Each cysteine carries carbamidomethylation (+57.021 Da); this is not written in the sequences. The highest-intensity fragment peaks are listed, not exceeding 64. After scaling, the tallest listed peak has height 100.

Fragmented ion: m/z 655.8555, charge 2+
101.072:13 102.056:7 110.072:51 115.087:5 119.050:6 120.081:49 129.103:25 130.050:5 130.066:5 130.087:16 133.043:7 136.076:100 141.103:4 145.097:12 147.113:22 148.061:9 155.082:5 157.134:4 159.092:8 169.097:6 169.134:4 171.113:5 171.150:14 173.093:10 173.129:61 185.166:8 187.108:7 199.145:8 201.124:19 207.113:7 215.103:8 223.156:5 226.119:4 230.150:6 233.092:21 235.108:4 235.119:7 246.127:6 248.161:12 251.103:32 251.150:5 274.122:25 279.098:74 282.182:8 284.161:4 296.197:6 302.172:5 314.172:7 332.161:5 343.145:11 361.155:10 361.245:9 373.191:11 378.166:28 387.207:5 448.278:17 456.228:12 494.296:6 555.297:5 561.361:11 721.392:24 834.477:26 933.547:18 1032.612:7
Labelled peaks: y1-H2O = 129.103, y1-NH3 = 130.087, imm. C(cam) = 133.043, imm. Y = 136.076, y1 = 147.113, internal-VV-CO = 171.150, internal-LS-CO = 173.129, internal-DV-CO = 187.108, internal-VV = 199.145, internal-LS = 201.124, internal-DV = 215.103, y2-H2O = 230.150, internal-LC-CO = 246.127, y2 = 248.161, a2 = 251.103, internal-LC = 274.122, b2 = 279.098, internal-SLT-H2O = 284.161, internal-SLT = 302.172, internal-DVV = 314.172, internal-CLS-H2O = 343.145, internal-CLS = 361.155, y3 = 361.245, internal-VLC = 373.191, b3 = 378.166, internal-LCL = 387.207, y4 = 448.278, y5 = 561.361, y6 = 721.392, y7 = 834.477, y8 = 933.547, y9 = 1032.612
Top candidate: YDVVLCLSLTK (99%)
Mods: only the fixed ones
Molecular formula: C59H99N13O18S
Calculated monoisotopic mass: 1309.6952 Da
Explained intensity: 67%
Cleavages seen: 9 of 10
Protein's organism: Homo sapiens
Measured neutral mass: 1309.696 Da

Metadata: Taxon: Homo sapiens. Experimental condition: material: cells; method: Q Exactive LC-MS/MS. How were the ions fragmented? By HCD.